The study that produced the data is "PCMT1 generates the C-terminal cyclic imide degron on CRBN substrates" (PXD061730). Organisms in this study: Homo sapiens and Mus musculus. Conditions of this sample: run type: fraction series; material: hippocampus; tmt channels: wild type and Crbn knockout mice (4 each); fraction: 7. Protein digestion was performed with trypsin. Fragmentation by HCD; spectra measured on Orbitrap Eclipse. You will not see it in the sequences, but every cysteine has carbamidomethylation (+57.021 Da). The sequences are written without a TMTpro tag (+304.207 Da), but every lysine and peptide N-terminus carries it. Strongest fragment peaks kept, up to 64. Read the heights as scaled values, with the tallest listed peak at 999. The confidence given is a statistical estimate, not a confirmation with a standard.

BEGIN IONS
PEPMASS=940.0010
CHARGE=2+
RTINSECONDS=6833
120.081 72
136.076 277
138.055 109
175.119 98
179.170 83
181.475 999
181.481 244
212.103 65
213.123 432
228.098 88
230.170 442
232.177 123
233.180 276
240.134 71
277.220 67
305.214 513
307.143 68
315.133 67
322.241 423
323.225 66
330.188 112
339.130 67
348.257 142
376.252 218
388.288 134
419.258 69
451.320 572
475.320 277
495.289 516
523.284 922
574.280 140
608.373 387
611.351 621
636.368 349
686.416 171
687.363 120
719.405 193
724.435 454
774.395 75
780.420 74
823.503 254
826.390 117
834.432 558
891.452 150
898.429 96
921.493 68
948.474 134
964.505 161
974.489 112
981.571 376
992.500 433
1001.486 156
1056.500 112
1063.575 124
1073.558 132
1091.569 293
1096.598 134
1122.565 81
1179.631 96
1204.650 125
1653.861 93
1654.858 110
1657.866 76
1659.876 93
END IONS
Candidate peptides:
1. W[Dioxidation]LM[Oxidation]DGTVLCK 90%
Modifications: dioxidation on W1 and oxidation on M3
Bonds covered: 8 of 9
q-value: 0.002
Precursor neutral mass: 1877.987 Da
Annotation:
- b1, 523.284
- y2, 611.351
- y1, 451.320
- b4-64, 834.432
- a1, 495.289
- intact tag, 305.214
- y3, 724.435
- b6-64, 992.500
- a2, 608.373
- y6, 981.571
- b2, 636.368
- b7-64, 1091.569
- y4, 823.503
- b3-64, 719.405
- b5-64, 891.452
- y7, 1096.598
- b8-64, 1204.650
- b6, 1056.500
- y8-64, 1179.631
- b4, 898.429